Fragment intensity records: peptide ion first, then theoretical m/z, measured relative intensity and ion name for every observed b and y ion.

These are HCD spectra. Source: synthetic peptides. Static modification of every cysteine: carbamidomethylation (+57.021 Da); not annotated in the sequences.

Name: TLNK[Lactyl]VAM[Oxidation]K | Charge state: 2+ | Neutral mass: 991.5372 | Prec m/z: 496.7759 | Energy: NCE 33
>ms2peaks
[147.113, 0.45] y1
[215.139, 0.41] b2
[294.148, 0.26] y2
[329.182, 0.05] b3
[365.185, 0.48] y3
[389.710, 0.04] y6++
[446.252, 0.07] y7++
[464.254, 0.35] y4
[529.298, 0.06] b4
[664.370, 0.22] y5
[778.413, 1.00] y6
[891.497, 0.05] y7

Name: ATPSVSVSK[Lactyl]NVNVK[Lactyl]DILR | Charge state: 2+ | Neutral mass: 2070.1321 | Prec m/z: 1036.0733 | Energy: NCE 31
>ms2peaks
[175.119, 0.67] y1
[270.145, 0.22] b3
[288.203, 0.23] y2
[357.177, 0.26] b4
[401.287, 0.24] y3
[456.245, 0.30] b5
[516.314, 0.29] y4
[522.272, 0.09] b10++
[543.277, 0.26] b6
[642.346, 0.15] b7
[715.404, 0.16] y11++
[716.430, 0.48] y5
[729.378, 0.10] b8
[808.454, 0.13] y13++
[815.499, 0.14] y6
[857.989, 0.01] y14++
[929.541, 0.99] y7
[950.031, 1.00] y16++
[1028.610, 0.26] y8
[1142.653, 0.63] y9
[1342.769, 0.25] y10
[1355.717, 0.03] b13
[1429.801, 0.97] y11
[1528.869, 0.15] y12
[1615.901, 0.54] y13
[1714.970, 0.03] y14
[1899.055, 0.01] y16

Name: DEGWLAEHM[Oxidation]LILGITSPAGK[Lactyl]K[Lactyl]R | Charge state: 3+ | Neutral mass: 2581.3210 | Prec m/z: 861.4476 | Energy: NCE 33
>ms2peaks
[175.119, 0.19] y1
[245.077, 0.07] b2
[302.098, 0.09] b3
[375.235, 0.03] y2
[400.735, 0.34] y6++
[444.251, 0.06] y7++
[488.178, 0.09] b4
[543.221, 0.05] b9++
[599.763, 0.04] b10++
[601.262, 0.04] b5
[632.373, 0.20] y4
[656.306, 0.03] b11++
[703.410, 0.15] y5
[741.358, 0.03] b13++
[800.462, 1.00] y6
[887.495, 0.47] y7
[938.400, 0.04] b8
[988.542, 0.68] y8
[1085.436, 0.14] b9
[1101.626, 0.07] y9
[1158.648, 0.30] y10
[1198.520, 0.28] b10
[1271.732, 0.18] y11
[1311.604, 0.18] b11
[1424.688, 0.07] b12
[1481.709, 0.15] b13

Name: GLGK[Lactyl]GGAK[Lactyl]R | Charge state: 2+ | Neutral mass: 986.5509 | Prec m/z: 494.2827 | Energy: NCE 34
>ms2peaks
[171.113, 0.13] b2
[175.119, 0.08] y1
[228.134, 0.04] b3
[375.235, 0.03] y2
[380.719, 0.07] y6++
[409.230, 0.02] y7++
[428.250, 0.01] b4
[446.272, 0.02] y3
[465.772, 0.01] y8++
[485.272, 0.02] b5
[503.294, 0.14] y4
[560.315, 1.00] y5
[760.431, 0.08] y6
[817.453, 0.44] y7